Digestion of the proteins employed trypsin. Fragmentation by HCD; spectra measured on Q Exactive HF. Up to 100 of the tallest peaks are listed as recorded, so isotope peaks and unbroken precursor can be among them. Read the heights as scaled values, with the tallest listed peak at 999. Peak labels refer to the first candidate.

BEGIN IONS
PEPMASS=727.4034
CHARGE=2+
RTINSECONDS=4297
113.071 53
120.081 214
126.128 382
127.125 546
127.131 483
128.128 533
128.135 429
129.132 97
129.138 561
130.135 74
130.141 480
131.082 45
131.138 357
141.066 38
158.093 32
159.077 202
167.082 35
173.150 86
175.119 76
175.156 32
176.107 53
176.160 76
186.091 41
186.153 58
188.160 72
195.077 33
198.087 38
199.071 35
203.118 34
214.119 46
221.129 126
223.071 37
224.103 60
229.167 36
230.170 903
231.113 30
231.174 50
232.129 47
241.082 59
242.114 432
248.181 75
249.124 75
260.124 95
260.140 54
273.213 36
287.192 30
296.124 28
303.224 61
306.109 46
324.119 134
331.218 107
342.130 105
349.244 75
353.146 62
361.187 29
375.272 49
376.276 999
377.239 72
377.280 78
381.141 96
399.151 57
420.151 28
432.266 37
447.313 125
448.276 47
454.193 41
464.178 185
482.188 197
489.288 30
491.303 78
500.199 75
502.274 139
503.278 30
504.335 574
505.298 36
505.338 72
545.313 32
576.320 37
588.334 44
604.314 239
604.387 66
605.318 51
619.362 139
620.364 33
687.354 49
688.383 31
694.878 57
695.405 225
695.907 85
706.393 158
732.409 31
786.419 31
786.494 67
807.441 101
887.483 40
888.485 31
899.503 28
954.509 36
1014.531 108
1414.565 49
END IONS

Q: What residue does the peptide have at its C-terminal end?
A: K, that is, lysine.

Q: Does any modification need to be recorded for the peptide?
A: Yes, it bears a TMT 6/10/11-plex tag on the N-terminus, oxidation on M5 and a TMT 6/10/11-plex tag on K9.

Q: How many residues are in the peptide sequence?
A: 9 residues.

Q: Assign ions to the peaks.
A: 376.276 -> y1 | 491.303 -> y2 | 604.387 -> y3 | 331.218 -> b1 | 432.266 -> b2 | 489.288 -> b3 | 604.314 -> b4 | 786.494 -> y5-CH4SO | 687.354 -> b5-CH4SO | 786.419 -> b6-CH4SO | 899.503 -> b7-CH4SO | 1014.531 -> b8-CH4SO | 303.224 -> a1 | 576.320 -> a4 | 695.405 -> precursor-CH4SO 2+ | 230.170 -> whole tag | 126.128 -> tag reporter | 127.125 -> tag reporter | 127.131 -> tag reporter | 128.128 -> tag reporter | 128.135 -> tag reporter | 129.132 -> tag reporter | 129.138 -> tag reporter | 130.135 -> tag reporter | 130.141 -> tag reporter | 131.138 -> tag reporter | 231.174 -> whole tag M+1 | 377.280 -> y1 M+1 | 605.318 -> b4 M+1 | 695.907 -> precursor-CH4SO 2+ M+1

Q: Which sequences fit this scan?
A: (+229.16)-TTGDM(+15.99)VLDK(+229.16)
How sure: 99%
Competing matches: none close

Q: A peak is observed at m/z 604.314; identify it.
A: The ion b4 gives the peak at m/z 604.314; it corresponds to the first 4 residues (TTGD), charge 1+.

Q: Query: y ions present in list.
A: y1, y2 and y3.